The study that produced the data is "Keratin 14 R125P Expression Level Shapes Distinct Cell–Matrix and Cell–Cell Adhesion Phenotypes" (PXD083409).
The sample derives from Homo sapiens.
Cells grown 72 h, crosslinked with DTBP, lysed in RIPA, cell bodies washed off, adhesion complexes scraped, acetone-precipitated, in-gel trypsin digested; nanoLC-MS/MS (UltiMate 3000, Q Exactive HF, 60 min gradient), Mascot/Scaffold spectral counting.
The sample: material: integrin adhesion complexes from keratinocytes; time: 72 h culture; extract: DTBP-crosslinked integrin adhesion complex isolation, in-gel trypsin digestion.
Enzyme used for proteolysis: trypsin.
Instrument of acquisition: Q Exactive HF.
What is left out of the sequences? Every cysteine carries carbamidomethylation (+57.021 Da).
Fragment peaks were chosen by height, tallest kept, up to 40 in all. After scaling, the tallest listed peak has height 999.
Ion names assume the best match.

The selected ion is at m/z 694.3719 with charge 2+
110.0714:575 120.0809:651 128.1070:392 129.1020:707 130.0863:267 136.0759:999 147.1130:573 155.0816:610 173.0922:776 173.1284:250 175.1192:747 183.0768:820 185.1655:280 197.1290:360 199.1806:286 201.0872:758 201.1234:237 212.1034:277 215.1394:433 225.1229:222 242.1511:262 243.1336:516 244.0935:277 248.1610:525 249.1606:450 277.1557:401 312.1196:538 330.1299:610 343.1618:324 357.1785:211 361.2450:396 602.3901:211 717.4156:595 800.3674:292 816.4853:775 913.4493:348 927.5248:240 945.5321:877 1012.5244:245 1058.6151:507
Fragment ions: 945.5321 y8, 183.0768 b2-H2O, 173.0922 a2, 816.4853 y7, 201.0872 b2, 129.1020 y1-H2O, 330.1299 b3, 717.4156 y6, 147.1130 y1, 312.1196 b3-H2O, 248.1610 y2, 243.1336 EL internal, 1058.6151 y9, 215.1394 LT internal, 361.2450 y3, 197.1290 LT-H2O internal, 343.1618 VDQ internal, 244.0935 DQ internal, 130.0863 y1-NH3, 242.1511 QI internal, 927.5248 y8-H2O, 225.1229 EL-H2O internal, 602.3901 y5, 357.1785 DQI internal
Interpretation: EAELQ[+0.9840]VDQILTK (prob. 99%)
Molecular formula: C60H102N14O23
Calculated monoisotopic mass: 1386.7242 Da
Mass error: +3.6 ppm
Intensity explained: 63%
Cleavages seen: 9 of 11
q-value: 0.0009
From protein: Laminin subunit alpha-3 (LAMA3, Q16787)
Protein's organism: Homo sapiens
Observed mass: 1386.729 Da